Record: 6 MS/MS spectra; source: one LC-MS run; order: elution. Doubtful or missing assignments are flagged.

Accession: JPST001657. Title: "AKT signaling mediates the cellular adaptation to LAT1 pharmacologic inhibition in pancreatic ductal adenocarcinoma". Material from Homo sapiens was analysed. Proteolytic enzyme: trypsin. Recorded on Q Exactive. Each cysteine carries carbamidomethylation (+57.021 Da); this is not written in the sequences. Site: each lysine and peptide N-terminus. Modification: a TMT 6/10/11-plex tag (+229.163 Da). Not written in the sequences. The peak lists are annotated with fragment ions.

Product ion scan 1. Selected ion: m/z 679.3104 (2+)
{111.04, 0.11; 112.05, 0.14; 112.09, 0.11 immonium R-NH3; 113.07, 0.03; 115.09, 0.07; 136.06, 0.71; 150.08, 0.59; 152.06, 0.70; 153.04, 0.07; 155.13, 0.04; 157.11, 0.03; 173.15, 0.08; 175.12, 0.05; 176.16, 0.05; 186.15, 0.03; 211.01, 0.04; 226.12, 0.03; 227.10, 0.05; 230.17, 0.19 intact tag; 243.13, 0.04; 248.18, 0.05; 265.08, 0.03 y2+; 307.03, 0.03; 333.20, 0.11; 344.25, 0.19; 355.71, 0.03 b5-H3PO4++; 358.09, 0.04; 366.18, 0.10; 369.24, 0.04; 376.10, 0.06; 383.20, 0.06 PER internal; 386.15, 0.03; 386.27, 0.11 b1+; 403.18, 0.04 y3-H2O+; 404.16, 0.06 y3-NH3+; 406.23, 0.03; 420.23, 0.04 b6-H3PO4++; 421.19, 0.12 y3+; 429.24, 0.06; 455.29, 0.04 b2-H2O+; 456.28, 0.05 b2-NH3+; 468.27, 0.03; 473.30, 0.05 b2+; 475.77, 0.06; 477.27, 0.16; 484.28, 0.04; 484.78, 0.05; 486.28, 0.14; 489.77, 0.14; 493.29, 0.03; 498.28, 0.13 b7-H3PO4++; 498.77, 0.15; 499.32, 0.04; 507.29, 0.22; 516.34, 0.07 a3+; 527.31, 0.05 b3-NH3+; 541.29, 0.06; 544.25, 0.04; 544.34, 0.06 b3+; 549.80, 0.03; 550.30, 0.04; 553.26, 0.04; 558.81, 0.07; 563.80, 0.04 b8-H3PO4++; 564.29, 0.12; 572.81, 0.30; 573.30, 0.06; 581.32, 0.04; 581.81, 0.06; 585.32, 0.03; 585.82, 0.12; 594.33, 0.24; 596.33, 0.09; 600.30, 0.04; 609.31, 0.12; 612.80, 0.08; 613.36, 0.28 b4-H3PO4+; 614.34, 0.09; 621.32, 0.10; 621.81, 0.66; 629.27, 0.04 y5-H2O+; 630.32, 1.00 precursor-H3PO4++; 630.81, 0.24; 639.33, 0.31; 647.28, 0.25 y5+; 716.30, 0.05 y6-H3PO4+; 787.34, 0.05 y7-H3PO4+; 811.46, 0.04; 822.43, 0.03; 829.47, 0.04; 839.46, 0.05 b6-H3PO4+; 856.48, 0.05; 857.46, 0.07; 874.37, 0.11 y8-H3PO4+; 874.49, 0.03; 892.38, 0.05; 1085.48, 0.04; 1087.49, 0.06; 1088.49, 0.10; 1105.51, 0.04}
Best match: RSAS[Phospho]PERMD
Assignment confidence: 99%
Matched intensity: 27%
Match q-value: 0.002
Source protein: Serine/arginine-rich splicing factor 7 (SRSF7, Q16629)

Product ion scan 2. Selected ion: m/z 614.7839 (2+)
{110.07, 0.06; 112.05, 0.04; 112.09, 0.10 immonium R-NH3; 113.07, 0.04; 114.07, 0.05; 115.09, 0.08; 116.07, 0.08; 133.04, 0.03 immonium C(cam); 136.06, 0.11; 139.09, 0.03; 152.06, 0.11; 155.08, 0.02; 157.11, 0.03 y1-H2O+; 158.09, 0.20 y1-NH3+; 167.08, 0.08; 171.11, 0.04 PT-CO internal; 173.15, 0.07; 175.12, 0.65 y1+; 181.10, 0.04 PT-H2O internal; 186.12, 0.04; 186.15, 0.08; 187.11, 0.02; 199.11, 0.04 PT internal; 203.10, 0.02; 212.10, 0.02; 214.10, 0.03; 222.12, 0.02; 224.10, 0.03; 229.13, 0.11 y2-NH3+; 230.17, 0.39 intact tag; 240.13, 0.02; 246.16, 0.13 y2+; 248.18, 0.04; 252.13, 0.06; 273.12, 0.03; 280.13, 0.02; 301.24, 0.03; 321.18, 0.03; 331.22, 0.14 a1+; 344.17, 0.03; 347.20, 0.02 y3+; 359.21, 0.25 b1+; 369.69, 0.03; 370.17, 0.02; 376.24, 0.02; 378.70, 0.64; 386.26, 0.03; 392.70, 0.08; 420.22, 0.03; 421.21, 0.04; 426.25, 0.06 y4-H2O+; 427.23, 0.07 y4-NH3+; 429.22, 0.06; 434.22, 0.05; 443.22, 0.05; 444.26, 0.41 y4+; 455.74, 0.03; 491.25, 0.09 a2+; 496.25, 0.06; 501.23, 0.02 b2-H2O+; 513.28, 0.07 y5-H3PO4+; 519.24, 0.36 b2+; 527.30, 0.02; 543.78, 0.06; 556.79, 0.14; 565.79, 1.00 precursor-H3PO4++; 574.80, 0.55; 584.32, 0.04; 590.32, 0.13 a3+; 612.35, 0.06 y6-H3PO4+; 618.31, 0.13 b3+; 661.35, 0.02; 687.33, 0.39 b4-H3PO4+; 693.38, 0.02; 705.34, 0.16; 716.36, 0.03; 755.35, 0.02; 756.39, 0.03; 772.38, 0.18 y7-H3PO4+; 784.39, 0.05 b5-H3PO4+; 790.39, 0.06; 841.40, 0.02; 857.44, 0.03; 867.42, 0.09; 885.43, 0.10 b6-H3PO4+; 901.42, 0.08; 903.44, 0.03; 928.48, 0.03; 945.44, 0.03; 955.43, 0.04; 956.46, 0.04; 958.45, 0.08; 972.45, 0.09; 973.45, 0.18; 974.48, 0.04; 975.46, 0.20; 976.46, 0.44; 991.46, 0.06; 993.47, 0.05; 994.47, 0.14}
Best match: ECVS[Phospho]PTAR
Assignment confidence: 99%
Matched intensity: 50%
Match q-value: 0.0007
Source protein: Oxysterol-binding protein-related protein 5 (OSBPL5, Q9H0X9)

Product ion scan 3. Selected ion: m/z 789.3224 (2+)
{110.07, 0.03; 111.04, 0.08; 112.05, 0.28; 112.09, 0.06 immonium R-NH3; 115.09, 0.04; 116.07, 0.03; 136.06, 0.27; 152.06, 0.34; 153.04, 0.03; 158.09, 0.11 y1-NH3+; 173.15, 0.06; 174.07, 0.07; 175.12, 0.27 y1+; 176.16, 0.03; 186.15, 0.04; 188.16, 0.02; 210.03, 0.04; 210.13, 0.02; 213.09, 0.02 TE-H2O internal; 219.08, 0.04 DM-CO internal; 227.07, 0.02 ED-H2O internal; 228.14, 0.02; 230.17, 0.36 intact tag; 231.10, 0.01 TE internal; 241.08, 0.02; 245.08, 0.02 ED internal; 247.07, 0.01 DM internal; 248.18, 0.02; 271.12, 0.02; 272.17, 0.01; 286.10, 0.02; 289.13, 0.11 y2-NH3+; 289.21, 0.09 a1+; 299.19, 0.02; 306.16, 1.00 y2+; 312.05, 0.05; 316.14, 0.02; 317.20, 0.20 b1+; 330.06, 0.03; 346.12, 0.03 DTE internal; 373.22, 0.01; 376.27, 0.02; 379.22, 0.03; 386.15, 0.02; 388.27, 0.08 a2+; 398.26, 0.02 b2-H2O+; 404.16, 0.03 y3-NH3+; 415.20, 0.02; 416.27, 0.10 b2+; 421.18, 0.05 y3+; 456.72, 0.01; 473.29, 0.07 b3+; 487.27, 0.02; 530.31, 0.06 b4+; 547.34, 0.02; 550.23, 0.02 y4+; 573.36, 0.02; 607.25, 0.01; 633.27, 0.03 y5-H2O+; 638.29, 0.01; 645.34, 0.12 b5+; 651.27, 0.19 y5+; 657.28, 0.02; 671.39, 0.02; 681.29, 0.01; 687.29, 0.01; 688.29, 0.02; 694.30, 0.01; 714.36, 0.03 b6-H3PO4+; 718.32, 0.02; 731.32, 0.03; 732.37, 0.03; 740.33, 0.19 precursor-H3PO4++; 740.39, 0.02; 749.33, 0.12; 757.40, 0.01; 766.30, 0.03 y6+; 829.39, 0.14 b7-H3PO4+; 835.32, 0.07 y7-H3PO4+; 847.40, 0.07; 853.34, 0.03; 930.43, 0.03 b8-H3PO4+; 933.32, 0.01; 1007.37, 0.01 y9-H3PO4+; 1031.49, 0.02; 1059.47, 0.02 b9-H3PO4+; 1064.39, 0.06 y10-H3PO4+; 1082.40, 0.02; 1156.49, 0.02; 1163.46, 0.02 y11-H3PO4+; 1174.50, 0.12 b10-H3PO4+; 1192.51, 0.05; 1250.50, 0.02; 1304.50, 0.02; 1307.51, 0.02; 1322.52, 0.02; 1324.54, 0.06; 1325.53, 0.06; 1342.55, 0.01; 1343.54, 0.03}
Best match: SVGGDS[Phospho]DTEDMR
Assignment confidence: 98%
Matched intensity: 60%
Source protein: Protein TASOR (TASOR, Q9UK61)

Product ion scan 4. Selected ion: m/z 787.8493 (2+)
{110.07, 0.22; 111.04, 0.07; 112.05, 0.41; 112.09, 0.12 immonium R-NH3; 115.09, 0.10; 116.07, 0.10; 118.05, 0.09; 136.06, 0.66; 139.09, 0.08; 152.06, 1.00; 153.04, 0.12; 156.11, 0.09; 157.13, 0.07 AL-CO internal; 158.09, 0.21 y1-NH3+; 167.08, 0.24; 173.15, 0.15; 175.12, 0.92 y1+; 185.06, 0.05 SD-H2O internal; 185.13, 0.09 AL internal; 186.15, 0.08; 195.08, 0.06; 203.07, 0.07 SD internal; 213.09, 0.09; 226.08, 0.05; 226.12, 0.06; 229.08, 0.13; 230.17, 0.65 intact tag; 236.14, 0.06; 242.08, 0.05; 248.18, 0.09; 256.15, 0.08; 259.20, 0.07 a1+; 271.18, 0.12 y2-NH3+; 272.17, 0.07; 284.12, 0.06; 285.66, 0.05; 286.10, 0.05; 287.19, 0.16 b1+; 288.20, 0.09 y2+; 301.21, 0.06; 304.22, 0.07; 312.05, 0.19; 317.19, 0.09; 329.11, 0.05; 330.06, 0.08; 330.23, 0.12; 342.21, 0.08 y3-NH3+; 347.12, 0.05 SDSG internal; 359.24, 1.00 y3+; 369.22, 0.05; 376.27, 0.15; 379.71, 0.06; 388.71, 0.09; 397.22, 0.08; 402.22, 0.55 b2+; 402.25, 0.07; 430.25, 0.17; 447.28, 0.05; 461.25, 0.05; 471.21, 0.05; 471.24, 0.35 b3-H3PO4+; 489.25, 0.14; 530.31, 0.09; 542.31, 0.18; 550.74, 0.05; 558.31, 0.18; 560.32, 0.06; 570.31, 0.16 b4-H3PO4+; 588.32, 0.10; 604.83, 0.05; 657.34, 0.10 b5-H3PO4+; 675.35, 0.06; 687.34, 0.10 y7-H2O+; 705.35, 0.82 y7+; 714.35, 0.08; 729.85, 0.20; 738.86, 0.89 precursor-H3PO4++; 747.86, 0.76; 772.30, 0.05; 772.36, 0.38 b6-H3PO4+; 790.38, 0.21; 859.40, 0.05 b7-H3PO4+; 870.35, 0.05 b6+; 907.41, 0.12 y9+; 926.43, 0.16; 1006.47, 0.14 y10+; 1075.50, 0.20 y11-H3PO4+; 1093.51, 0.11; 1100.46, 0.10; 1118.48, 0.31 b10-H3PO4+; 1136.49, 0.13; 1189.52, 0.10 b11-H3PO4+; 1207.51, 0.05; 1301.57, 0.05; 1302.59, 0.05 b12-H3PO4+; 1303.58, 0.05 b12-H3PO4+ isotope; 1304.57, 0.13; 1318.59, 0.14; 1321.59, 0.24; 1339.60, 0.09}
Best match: GDS[Phospho]VSDSGSDALR
Assignment confidence: 80%
Alternatives: GDSVS[Phospho]DSGSDALR (prob. 10%); GDSVSDS[Phospho]GSDALR (prob. 5%)
The peaks do not settle the modification site.
Source protein: Programmed cell death protein 4 (PDCD4, Q53EL6)

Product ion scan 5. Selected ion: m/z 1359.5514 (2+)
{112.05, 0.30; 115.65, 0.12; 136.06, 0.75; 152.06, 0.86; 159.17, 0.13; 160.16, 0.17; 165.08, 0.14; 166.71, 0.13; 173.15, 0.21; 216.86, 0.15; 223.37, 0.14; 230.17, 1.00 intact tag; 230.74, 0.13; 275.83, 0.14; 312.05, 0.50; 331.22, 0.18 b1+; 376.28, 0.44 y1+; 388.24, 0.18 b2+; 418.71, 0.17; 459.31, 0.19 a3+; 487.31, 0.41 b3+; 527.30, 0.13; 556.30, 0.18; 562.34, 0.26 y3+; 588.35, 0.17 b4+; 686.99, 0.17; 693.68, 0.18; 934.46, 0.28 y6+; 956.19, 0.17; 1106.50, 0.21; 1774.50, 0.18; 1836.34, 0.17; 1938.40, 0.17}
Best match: TGVTS[Phospho]TS[Phospho]DSEEEGDDQEGEK
Assignment confidence: 20%
Alternatives: TGVTS[Phospho]TSDS[Phospho]EEEGDDQEGEK (prob. 20%); TGVTS[Phospho]T[Phospho]SDSEEEGDDQEGEK (prob. 15%); TGVTSTS[Phospho]DS[Phospho]EEEGDDQEGEK (prob. 10%)
The peaks do not settle the modification site.

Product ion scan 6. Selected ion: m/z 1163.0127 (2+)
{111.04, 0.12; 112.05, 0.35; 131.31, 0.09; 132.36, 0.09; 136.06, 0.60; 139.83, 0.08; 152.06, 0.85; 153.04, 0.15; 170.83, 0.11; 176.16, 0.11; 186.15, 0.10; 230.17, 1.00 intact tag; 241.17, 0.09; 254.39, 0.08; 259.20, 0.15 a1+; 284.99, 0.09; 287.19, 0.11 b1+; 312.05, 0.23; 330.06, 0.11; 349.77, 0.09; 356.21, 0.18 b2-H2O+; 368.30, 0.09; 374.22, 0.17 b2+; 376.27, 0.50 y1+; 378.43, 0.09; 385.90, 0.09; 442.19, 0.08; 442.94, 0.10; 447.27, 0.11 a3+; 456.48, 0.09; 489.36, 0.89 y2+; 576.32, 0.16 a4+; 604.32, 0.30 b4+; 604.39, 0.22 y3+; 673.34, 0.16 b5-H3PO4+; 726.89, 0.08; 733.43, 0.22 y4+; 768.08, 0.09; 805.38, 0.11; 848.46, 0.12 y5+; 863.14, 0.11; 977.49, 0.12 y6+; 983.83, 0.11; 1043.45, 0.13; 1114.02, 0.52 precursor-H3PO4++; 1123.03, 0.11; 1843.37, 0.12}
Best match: GSTES[Phospho]CNTTTEDEDLK
Assignment confidence: 80%
Alternatives: GSTESCNT[Phospho]TTEDEDLK (prob. 5%)
The peaks do not settle the modification site.
Source protein: Calcium/calmodulin-dependent protein kinase type II subunit gamma (CAMK2G, Q13555)